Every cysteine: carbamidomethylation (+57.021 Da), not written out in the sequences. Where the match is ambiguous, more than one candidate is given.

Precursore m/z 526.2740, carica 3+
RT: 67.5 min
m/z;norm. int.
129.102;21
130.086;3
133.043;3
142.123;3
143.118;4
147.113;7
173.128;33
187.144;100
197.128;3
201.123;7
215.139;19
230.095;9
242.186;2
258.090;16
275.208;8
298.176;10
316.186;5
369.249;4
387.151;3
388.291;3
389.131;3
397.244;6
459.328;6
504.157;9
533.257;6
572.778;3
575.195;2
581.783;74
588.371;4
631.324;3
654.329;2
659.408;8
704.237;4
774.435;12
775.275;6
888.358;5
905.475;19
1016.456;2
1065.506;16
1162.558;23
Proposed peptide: TLTVPCMDAEALKK [almost certain, 99%]
Modifications: only the fixed ones; Molecular formula: C67H117N17O22S2; Error: +0.1 ppm; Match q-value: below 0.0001; Protein match: Large ribosomal subunit protein uL1 (LOC113492909, A0A7E5VDT0); Location: 79-92; Organism: Trichoplusia ni; Precursor neutral mass: 1575.800 Da
Peak labels: a2+ at 187.144 | y10++ at 581.783 | internal TV-CO at 173.128 | y10+ at 1162.558 | y1-H2O+ at 129.102 | b2+ at 215.139 | y8+ at 905.475 | internal PC at 258.090 | y9+ at 1065.506 | y7+ at 774.435 | b3-H2O+ at 298.176 | internal PCMD at 504.157 | internal PC-CO at 230.095 | y6+ at 659.408 | y2+ at 275.208 | internal TV at 201.123 | y1+ at 147.113 | y9++ at 533.257 | b4-H2O+ at 397.244 | y4+ at 459.328 | b3+ at 316.186 | y5+ at 588.371 | internal PCMDAE at 704.237 | y1-NH3+ at 130.086 | Imm-C(cam) at 133.043 | internal PCM at 389.131 | y3+ at 388.291 | internal DAEA at 387.151 | b2-H2O+ at 197.128 | y10-H2O++ at 572.778 | internal PCMDA at 575.195 | b6-H2O+ at 654.329 | internal LK at 242.186

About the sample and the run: Source organism: Trichoplusia ni. Conditions of this sample: strain: High Five cells; material: purified recombinant human UBR4/KCMF1/CALM1 complex with copurified insect proteins; extract: HisTrap affinity and size-exclusion purification. Enzyme: trypsin. Instrument: Orbitrap Exploris 480; fragmentation: HCD.